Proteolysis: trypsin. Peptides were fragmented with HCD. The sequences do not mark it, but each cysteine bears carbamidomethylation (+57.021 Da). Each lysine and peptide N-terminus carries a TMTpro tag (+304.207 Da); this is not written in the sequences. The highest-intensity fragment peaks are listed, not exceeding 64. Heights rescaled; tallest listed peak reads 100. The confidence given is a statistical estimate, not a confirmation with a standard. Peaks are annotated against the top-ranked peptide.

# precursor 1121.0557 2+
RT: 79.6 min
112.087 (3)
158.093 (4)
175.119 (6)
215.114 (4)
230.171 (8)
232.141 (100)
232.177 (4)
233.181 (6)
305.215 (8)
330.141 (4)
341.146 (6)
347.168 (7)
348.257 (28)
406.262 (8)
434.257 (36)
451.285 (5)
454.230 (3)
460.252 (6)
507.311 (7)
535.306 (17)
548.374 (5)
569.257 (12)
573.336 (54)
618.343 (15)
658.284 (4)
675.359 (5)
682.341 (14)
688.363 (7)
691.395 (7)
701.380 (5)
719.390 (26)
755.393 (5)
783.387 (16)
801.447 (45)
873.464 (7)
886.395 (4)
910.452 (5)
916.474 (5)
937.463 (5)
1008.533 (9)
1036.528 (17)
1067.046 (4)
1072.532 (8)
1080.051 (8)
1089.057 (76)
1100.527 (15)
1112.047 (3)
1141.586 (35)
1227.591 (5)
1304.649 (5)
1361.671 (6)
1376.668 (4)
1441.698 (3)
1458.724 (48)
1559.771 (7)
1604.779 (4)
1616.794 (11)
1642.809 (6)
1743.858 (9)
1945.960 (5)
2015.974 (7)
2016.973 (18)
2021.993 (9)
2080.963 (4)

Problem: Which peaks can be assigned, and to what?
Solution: 175.119: y1; 232.141: y2; 347.168: y3; 460.252: y4; 573.336: y5; 688.363: y6; 801.447: y7; 916.474: y8; 1141.586: y10; 1304.649: y11; 1361.671: y12; 1458.724: y13; 1559.771: y14; 434.257: b1; 535.306: b2; 682.341: b3; 783.387: b4; 937.463: b6; 1100.527: b7; 158.093: y1-NH3; 215.114: y2-NH3; 330.141: y3-NH3; 1441.698: y13-NH3; 1642.809: y15-CH4SO; 1743.858: y16-CH4SO; 618.343: b3-CH4SO; 719.390: b4-CH4SO; 873.464: b6-CH4SO; 1036.528: b7-CH4SO; 1376.668: b10-CH4SO; 1604.779: b12-CH4SO; 406.262: a1; 507.311: a2; 755.393: a4; 1072.532: a7; 1089.057: precursor-CH4SO++; 1112.047: precursor-H2O++; 341.146: int(PQD); 454.230: int(PQDL); 569.257: int(PQDLD); 658.284: int(PGYPQD); 112.087: R-NH3 immonium; 305.215: intact tag

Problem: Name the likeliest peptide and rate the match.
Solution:
#1 ETM[Oxidation]TPGYPQDLDIIDGR, very strong

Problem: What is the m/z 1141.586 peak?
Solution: Ion y10 is the peak at m/z 1141.586: the last 10 residues (PQDLDIIDGR), charge 1+.